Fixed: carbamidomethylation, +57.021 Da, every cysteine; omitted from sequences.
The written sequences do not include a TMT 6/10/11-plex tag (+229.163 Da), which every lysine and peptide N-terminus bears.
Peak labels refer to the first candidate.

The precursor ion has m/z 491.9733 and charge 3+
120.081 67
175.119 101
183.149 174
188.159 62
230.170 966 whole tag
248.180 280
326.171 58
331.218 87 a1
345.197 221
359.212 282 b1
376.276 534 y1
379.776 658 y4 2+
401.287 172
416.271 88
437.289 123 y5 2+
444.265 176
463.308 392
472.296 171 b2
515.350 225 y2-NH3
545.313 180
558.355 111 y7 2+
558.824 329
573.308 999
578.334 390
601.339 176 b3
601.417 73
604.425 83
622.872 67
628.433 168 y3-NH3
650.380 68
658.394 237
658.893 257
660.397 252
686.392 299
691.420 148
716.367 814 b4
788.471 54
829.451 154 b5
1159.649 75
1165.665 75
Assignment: EIEDLLRK
Estimated confidence: high
Monoisotopic mass: 1472.8968 Da; Precursor error: +0.8 ppm; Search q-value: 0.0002

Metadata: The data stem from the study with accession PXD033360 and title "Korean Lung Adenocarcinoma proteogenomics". The biological material was derived from Homo sapiens. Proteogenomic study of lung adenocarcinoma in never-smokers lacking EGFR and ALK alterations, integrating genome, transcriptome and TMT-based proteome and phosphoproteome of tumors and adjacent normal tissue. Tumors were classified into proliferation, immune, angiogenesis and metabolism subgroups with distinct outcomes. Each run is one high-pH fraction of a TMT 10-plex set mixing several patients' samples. Cryo-pulverized tissue lysed in 8 M urea, reduced, alkylated, LysC/trypsin digested, TMT 10-plex labelled, high-pH reversed-phase fractionated (24 fractions), nanoLC C18 50 cm, 180 min gradient, Q Exactive DDA HCD. Sample details: material: lung tissue; clinical group: never-smoker lung adenocarcinoma without EGFR or ALK alteration; extract: tryptic peptides, high-pH reversed-phase fraction, global proteome; fraction: 4. The peptides come from proteins digested with trypsin. Peptides were fragmented with HCD and the spectra were recorded on Q Exactive.